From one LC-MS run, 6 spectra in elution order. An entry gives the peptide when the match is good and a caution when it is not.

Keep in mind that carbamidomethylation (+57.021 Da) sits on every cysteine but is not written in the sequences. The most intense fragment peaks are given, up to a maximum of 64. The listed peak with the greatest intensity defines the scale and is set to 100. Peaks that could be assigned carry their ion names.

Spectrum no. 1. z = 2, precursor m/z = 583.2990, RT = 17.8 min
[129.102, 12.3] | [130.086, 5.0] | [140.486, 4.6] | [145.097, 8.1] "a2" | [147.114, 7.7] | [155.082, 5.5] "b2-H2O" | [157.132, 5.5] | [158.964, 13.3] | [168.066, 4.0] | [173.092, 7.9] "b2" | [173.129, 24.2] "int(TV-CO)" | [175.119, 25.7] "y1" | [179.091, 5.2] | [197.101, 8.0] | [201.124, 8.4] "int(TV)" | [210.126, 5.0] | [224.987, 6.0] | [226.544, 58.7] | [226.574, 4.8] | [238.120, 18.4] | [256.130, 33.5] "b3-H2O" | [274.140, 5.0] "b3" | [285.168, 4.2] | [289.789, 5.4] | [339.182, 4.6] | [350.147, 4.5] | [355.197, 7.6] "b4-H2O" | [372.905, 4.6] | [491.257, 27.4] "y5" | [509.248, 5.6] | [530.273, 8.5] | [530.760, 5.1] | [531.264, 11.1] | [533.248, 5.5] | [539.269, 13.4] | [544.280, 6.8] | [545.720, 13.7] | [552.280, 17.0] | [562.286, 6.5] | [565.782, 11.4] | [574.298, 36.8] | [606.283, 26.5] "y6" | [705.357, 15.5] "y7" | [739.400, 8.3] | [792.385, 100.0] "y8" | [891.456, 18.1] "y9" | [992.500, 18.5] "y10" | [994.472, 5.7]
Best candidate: ATTVSVDSGATR at M+1 [99%]

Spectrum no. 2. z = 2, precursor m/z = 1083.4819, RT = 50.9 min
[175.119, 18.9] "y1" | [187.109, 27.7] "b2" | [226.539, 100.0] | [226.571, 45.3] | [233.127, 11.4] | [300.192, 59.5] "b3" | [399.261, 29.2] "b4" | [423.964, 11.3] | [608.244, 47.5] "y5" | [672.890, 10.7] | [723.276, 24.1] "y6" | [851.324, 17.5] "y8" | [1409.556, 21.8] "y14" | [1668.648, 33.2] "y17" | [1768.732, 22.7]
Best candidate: SVLVVGSDAGNNAMGAN(deam)GCTDR [90%]

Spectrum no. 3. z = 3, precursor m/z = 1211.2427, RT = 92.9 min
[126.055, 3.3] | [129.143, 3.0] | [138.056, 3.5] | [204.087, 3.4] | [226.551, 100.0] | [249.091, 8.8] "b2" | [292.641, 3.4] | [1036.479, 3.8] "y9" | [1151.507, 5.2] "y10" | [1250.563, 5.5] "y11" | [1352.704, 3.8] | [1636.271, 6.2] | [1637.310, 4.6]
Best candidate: M(ox)TLPETDALLEQQKQDFYNVVDACLQVSACK at M+1 [60%]

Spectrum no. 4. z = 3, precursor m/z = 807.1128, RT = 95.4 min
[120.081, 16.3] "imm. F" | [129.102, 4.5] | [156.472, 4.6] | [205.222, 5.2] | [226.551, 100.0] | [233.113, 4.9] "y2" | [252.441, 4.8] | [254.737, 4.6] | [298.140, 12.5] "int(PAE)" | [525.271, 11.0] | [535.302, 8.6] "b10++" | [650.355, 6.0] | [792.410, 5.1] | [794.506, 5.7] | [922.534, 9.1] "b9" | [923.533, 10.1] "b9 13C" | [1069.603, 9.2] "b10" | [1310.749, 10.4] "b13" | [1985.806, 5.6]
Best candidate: KLVGNPALEFVAAPALAPAEVQVD [60%]

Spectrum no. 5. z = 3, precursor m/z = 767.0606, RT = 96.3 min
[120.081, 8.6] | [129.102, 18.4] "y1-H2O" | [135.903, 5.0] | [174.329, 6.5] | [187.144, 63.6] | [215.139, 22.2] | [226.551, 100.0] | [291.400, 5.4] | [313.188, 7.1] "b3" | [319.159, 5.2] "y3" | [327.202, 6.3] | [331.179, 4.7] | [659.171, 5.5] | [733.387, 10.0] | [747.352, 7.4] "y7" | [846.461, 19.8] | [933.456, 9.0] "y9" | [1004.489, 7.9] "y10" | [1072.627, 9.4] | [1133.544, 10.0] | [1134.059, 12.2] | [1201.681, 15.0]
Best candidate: LAQLVEDNIDALASVEALDN(deam)GK [55%]

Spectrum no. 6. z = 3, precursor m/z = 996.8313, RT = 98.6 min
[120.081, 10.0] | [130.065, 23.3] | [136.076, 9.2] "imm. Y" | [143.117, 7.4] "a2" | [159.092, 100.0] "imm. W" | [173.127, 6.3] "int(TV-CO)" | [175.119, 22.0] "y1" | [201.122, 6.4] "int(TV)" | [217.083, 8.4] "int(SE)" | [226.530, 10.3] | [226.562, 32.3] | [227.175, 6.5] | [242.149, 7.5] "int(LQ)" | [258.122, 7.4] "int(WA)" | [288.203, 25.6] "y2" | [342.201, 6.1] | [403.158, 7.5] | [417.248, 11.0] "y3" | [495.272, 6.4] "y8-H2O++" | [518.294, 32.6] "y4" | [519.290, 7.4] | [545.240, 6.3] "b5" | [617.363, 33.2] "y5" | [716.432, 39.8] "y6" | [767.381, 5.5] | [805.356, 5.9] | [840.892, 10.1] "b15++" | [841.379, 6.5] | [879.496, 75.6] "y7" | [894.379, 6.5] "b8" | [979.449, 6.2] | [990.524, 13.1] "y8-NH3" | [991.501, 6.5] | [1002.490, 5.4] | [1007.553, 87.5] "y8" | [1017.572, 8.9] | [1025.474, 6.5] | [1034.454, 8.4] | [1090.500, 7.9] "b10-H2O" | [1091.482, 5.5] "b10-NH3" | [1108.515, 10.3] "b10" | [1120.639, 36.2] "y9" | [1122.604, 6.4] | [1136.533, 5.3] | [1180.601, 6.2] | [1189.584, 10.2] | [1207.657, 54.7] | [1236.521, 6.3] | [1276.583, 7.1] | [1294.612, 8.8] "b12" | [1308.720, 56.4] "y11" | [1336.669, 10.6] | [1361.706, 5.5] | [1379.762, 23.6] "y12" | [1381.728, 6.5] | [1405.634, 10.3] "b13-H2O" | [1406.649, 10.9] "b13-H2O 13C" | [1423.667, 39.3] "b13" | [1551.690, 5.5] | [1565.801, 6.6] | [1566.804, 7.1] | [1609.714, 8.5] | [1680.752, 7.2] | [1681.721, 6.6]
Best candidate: GLMNEPHDLTVSEWATSLQYVVTELR [99%]

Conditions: In terms of species, the sample is from Fomitopsis pinicola. Digestion was done with trypsin. For these measurements the instrument was Orbitrap Exploris 480.